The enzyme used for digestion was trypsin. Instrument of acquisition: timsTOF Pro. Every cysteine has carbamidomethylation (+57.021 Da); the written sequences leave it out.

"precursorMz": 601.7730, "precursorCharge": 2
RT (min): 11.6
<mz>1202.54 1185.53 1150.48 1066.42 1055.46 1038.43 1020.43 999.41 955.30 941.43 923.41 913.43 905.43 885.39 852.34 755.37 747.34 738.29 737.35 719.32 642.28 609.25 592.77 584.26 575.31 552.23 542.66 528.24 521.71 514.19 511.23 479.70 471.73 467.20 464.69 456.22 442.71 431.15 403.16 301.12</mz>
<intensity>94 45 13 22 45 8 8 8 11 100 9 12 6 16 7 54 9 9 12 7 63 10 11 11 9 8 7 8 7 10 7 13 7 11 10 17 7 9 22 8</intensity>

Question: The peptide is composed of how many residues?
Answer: Number of residues: 11.

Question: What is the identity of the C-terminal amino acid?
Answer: K (lysine).

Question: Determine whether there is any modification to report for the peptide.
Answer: None.

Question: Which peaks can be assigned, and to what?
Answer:
456.22  y4
642.28  y6 +GE
755.37  y7 +L
442.71  y8(2+) +E
941.43  y9 +G
1055.46  y10 +N
528.24  y10(2+)
747.34  b7
999.41  b9 +HD
737.35  y7-H2O
923.41  y9-H2O
1038.43  b10-H2O
592.77  precursor-H2O(2+)
1202.54  precursor

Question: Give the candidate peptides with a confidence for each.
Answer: FNGELGEHDGK [very high, 99%]

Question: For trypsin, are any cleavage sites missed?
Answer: The peptide contains none.

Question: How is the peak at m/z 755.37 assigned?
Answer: At m/z 755.37: y7, corresponding to the last 7 residues (LGEHDGK), charge 1+.

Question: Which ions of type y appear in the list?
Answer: y4, y6, y7, y8, y9 and y10.

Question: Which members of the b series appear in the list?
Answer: b7 and b9.